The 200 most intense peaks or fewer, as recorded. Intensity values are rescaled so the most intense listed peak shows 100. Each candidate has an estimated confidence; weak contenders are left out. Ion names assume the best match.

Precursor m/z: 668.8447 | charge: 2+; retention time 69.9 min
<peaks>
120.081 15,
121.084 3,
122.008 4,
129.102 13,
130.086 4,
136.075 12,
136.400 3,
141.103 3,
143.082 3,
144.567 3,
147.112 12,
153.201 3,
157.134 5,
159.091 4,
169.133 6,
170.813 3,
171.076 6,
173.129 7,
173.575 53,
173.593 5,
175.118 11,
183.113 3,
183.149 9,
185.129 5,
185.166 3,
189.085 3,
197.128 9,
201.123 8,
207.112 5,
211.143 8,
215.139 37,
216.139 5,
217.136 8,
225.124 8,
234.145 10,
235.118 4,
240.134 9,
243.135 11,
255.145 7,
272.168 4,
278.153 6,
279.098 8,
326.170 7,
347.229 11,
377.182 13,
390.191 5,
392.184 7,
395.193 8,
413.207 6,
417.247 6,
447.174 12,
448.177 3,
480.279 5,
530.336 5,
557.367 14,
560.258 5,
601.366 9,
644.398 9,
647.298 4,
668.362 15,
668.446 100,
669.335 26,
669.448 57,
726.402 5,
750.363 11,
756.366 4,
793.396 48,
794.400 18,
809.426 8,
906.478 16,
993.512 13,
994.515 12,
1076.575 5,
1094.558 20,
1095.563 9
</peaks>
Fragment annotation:
147.112  y1+ +K
234.145  y2+ +S
347.229  y3+ +I
557.367  y5+ +PI
644.398  y6+ +S
793.396  y7+ +C(mmts)
906.478  y8+ +I
993.512  y9+ +S
1094.558  y10+ +T
243.135  b2+ +EL
129.102  y1-H2O+
130.086  y1-NH3+
225.124  b2-H2O+
326.170  b3-H2O+
413.207  b4-H2O+
215.139  a2+
447.174  internal IC(mmts)SP
448.177  internal IC(mmts)SP isotope
794.400  y7+ isotope
994.515  y9+ isotope
1095.563  y10+ isotope
Rank 1: ELTSIC(mmts)SPIISK 99%
Molecular formula: C57H101N13O19S2; Mass error: -2.2 ppm; Intensity explained: 35%; Bonds covered: 9 of 11; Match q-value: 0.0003; Protein match: Heat shock 70 kDa protein 4 (Hspa4, Q61316); Species: Mus musculus; Observed mass: 1335.675 Da; Order not shown by the fragments: E1-L2, P8-I9

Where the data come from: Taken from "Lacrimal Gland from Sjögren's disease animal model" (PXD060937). Source organism: Mus musculus. Proteolysis: trypsin. Instrument used: Orbitrap Fusion ETD. Fragmentation used: HCD.